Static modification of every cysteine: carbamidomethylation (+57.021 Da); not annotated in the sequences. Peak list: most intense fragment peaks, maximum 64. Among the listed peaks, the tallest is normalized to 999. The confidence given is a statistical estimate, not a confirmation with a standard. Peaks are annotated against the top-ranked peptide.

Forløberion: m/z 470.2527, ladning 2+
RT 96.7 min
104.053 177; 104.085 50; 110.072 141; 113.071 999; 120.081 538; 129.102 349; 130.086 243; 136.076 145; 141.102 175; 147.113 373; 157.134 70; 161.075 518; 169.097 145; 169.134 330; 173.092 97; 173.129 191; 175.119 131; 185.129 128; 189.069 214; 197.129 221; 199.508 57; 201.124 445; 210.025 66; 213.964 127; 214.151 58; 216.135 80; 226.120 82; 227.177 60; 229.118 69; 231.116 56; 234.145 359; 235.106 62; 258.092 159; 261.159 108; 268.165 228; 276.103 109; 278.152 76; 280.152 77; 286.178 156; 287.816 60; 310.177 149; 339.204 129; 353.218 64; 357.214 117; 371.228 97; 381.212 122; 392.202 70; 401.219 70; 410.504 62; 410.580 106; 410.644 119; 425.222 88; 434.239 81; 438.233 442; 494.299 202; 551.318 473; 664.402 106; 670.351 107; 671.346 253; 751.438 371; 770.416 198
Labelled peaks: [(147.113, "y1"), (234.145, "y2"), (381.212, "y3"), (438.233, "y4"), (551.318, "y5"), (664.402, "y6"), (751.438, "y7"), (189.069, "b2"), (276.103, "b3"), (129.102, "y1-H2O"), (130.086, "y1-NH3"), (216.135, "y2-H2O"), (258.092, "b3-H2O"), (161.075, "a2"), (371.228, "int(SLLG)"), (104.053, "Imm-M"), (120.081, "Imm-F")]
Sequence: GMSLLGFSK
Chance of being right: 99%
Mods: none | Precursor error: +1.4 ppm | Cleavages seen: 7 of 8 | From protein: EF-hand domain-containing protein (DPMN_181671, A0A9D4I4M4) | Order taken from the database: G1-M2

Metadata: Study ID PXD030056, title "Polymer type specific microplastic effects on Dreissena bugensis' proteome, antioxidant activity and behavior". Organism(s): Dreissena rostriformis bugensis. Sample conditions: material: digestive gland. Digestion: trypsin. The spectra were recorded on Q Exactive HF-X.